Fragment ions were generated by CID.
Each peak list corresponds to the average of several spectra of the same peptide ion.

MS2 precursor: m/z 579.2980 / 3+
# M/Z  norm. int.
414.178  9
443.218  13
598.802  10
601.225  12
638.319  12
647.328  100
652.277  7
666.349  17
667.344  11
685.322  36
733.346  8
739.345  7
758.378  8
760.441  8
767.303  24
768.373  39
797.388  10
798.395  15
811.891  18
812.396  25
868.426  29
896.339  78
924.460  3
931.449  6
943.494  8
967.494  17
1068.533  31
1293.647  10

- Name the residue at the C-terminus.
  Lysine, written K.

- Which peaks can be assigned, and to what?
  666.349 -> y6; 797.388 -> y7; 967.494 -> y9; 1068.533 -> y10; 598.802 -> y11++; 1293.647 -> y12; 647.328 -> y12++; 768.373 -> y15++; 811.891 -> y16++; 443.218 -> b5; 638.319 -> y12-H2O++; 868.426 -> parent++; 667.344 -> y6 iso1; 812.396 -> y16++ iso1

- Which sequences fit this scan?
  LSGGQPQTVAMHDAPVK
Match confidence: secure

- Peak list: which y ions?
  y6, y7, y9, y10, y11, y12, y15 and y16.

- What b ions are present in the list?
  b5.

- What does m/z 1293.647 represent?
  m/z 1293.647 is due to y12, that is, the last 12 residues (PQTVAMHDAPVK), charge 1+.